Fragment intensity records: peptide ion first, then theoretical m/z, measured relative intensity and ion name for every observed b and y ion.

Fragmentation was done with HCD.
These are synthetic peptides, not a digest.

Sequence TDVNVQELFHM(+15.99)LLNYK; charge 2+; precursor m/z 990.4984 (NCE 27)
147.113  0.12 <y1>
217.082  0.24 <b2>
310.176  0.44 <y2>
316.150  0.20 <b3>
424.219  0.64 <y3>
430.193  0.64 <b4>
529.262  0.56 <b5>
537.303  0.32 <y4>
650.387  0.20 <y5>
657.320  0.12 <b6>
722.350  0.04 <b12++>
726.371  0.20 <y11++>
775.905  0.20 <y12++>
778.893  0.04 <b13++>
786.363  0.20 <b7>
797.423  0.28 <y6>
832.927  0.68 <y13++>
835.914  0.12 <b14++>
882.461  1.00 <y14++>
899.447  0.16 <b8>
917.446  0.32 <b15++>
934.482  0.52 <y7>
939.975  0.04 <y15++>
1046.515  0.12 <b9>
1081.550  0.48 <y8>
1183.574  0.20 <b10>
1194.634  0.40 <y9>
1323.677  0.44 <y10>
1330.610  0.12 <b11>
1443.694  0.20 <b12>
1451.735  0.68 <y11>
1550.804  0.12 <y12>
1556.778  0.36 <b13>
1664.846  0.04 <y13>
1670.821  0.20 <b14>

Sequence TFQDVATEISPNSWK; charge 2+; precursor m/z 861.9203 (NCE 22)
147.113  0.06 <y1>
249.123  0.10 <b2>
333.192  0.09 <y2>
377.182  0.13 <b3>
420.224  0.03 <y3>
492.209  0.24 <b4>
534.267  0.01 <y4>
591.277  0.49 <b5>
631.320  0.56 <y5>
662.314  0.30 <b6>
718.352  0.93 <y6>
737.862  0.39 <y13++>
763.362  0.13 <b7>
811.396  0.02 <y14++>
831.436  0.53 <y7>
892.405  0.24 <b8>
960.479  0.35 <y8>
1005.489  0.34 <b9>
1061.526  0.67 <y9>
1092.521  0.20 <b10>
1132.563  1.00 <y10>
1231.632  0.15 <y11>
1346.659  0.18 <y12>
1390.649  0.02 <b13>
1474.717  0.06 <y13>
1576.728  0.01 <b14>

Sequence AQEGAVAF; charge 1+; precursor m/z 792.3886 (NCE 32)
166.086  0.10 <y1>
200.103  1.00 <b2>
237.123  0.20 <y2>
329.146  0.61 <b3>
336.192  0.07 <y3>
386.167  0.37 <b4>
457.204  0.84 <b5>
556.273  0.32 <b6>
627.310  0.09 <b7>

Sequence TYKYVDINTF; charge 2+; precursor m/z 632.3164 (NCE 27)
166.086  0.67 <y1>
265.118  0.23 <b2>
267.134  1.00 <y2>
381.177  0.18 <y3>
385.690  0.05 <b6++>
393.213  0.15 <b3>
442.232  0.13 <b7++>
499.253  0.30 <b8++>
549.777  0.30 <b9++>
556.277  0.32 <b4>
655.345  0.53 <b5>
770.372  0.74 <b6>
883.456  0.79 <b7>
997.499  0.77 <b8>
999.515  0.35 <y8>
1098.547  0.19 <b9>

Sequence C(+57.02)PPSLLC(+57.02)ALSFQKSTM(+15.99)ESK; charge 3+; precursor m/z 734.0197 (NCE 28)
147.113  0.05 <y1>
234.145  0.08 <y2>
258.091  0.11 <b2>
355.143  0.06 <b3>
551.266  0.02 <y9++>
555.260  0.05 <b5>
594.782  0.06 <y10++>
651.324  0.03 <y11++>
668.344  0.03 <b6>
686.842  0.05 <y12++>
698.303  0.08 <y6>
766.858  0.15 <y13++>
823.400  0.23 <y14++>
826.398  0.06 <y7>
879.942  0.13 <y15++>
899.411  0.02 <b8>
923.458  0.16 <y16++>
954.456  0.05 <y8>
971.984  1.00 <y17++>
1020.511  0.06 <y18++>
1101.525  0.05 <y9>
1188.557  0.10 <y10>
1301.641  0.02 <y11>

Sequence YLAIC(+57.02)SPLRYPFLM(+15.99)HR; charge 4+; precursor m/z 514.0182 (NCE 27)
175.119  0.02 <y1>
277.155  0.20 <b2>
286.652  0.01 <y4++>
312.178  0.01 <y2>
348.192  0.04 <b3>
408.713  0.02 <y6++>
449.245  0.03 <y10+++>
459.213  0.04 <y3>
531.599  0.21 <y12+++>
568.295  0.02 <y8++>
569.294  0.14 <y13+++>
572.297  0.04 <y4>
592.973  0.18 <y14+++>
619.324  0.01 <b10++>
624.837  0.02 <y9++>
630.667  0.05 <y15+++>
673.364  0.42 <y10++>
716.880  0.50 <y11++>
719.366  0.02 <y5>
796.895  1.00 <y12++>
816.419  0.02 <y6>
853.437  0.08 <y13++>
888.955  0.03 <y14++>

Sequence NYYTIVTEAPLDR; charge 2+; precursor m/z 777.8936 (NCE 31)
175.119  0.34 <y1>
278.114  0.57 <b2>
290.146  0.02 <y2>
401.209  0.01 <y7++>
441.177  0.48 <b3>
500.283  0.36 <y4>
542.225  0.16 <b4>
571.320  0.52 <y5>
655.309  0.03 <b5>
700.362  0.25 <y6>
754.377  0.02 <b6>
801.410  0.77 <y7>
900.479  1.00 <y8>
1013.563  0.36 <y9>
1114.610  0.49 <y10>
1277.674  0.28 <y11>